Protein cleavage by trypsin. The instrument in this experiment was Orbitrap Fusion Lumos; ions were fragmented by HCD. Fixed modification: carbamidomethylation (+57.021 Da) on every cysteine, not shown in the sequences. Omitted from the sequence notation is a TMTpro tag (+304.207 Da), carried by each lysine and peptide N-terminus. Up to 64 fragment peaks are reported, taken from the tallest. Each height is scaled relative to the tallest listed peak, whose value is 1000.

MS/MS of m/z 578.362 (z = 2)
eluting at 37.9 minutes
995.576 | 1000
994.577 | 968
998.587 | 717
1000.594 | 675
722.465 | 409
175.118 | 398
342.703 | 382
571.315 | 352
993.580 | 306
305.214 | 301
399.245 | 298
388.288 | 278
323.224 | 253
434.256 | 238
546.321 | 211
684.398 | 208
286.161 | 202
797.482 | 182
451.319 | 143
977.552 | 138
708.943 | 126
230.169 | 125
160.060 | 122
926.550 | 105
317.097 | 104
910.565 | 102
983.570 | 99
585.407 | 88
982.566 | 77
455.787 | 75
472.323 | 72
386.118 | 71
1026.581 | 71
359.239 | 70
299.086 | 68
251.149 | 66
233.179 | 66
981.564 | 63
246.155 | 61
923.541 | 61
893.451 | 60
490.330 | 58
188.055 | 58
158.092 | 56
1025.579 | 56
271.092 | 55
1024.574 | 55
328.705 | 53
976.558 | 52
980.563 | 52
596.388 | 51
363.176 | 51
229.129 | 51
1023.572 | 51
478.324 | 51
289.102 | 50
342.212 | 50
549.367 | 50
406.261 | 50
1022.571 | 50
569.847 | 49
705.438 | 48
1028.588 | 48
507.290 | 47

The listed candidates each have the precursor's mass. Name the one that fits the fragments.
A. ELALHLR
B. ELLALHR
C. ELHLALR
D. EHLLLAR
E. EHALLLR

EHLLLAR, candidate D. Matched b and y ion counts: 3 for A, 3 for B, 8 for C, 13 for D and 5 for E.

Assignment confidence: confident, 99%
Marked peaks: 158.092: y1-NH3, 175.118: y1, 229.129: y2-NH3, 246.155: y2, 305.214: tag ion, 342.212: y3-NH3, 359.239: y3, 399.245: b4(2+), 406.261: a1, 434.256: b1, 455.787: b5(2+), 472.323: y4, 569.847: p-NH3(2+), 571.315: b2, 585.407: y5, 684.398: b3, 705.438: y6-NH3, 722.465: y6, 797.482: b4, 910.565: b5